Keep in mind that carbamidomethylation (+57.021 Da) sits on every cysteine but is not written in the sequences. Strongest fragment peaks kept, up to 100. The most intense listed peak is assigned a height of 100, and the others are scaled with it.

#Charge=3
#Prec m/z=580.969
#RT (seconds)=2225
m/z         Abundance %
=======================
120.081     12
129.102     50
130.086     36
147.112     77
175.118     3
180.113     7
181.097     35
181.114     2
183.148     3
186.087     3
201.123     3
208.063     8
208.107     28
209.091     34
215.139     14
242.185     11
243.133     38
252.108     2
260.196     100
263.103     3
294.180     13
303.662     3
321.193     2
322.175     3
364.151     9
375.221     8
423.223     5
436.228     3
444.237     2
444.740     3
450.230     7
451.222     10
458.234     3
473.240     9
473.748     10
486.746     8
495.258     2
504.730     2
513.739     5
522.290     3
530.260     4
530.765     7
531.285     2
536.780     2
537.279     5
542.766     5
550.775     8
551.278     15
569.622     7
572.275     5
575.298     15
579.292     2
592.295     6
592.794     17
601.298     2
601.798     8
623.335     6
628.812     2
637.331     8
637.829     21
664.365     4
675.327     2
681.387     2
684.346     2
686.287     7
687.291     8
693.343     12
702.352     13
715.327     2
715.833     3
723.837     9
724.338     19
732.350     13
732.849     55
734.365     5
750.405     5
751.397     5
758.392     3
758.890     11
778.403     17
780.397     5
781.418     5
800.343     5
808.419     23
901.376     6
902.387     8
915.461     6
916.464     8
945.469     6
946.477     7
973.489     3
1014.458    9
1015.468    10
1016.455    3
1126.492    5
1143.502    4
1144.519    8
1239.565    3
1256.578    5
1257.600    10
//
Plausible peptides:
1) QPLELTNHGQTFDIK: 0.99
Modifications: none
Theoretical neutral mass: 1739.8842 Da
Explained intensity: 67%
Bond coverage: 11 of 14
Assignments: Imm-F = 120.081; y1-H2O = 129.102; y1-NH3 = 130.086; y1 = 147.112; internal-GQ = 186.087; b2-H2O = 208.107; b2-NH3 = 209.091; internal-LT = 215.139; y2-H2O = 242.185; internal-LE = 243.133; internal-NH = 252.108; y2 = 260.196; internal-FD = 263.103; y5-NH3++ = 303.662; b3-H2O = 321.193; b3-NH3 = 322.175; internal-TFD = 364.151; y3 = 375.221; b4-H2O = 450.230; b4-NH3 = 451.222; b8-H2O++ = 458.234; y8++ = 473.240; b9-H2O++ = 486.746; y4 = 522.290; y9++ = 530.260; b10-H2O++ = 550.775; b10-NH3++ = 551.278; y10-NH3++ = 572.275; p-NH3+++ = 575.298; b11-H2O++ = 601.298; b11-NH3++ = 601.798; y5 = 623.335; y11-NH3++ = 628.812; y11++ = 637.331; b6-H2O = 664.365; b12-NH3++ = 675.327; y12-NH3++ = 693.343; b13-H2O++ = 732.350; b13-NH3++ = 732.849; y6-NH3 = 734.365; y6 = 751.397; y13++ = 758.392; b7-H2O = 778.403; y7 = 808.419; b8-H2O = 915.461; b8-NH3 = 916.464; y8 = 945.469; y8 M+1 = 946.477

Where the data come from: The sample analysed here came from Burkholderia sp. H5.7(2011). Sample details: strain: SRS-46; genome: SAMN08567954; material: cells; treatment: untreated (no uranium); dose: 0 µM uranium; time: 1 day; medium: 4 M medium with 0.04% yeast extract. The protein sample was treated with trypsin for digestion. Acquisition was done on Q Exactive.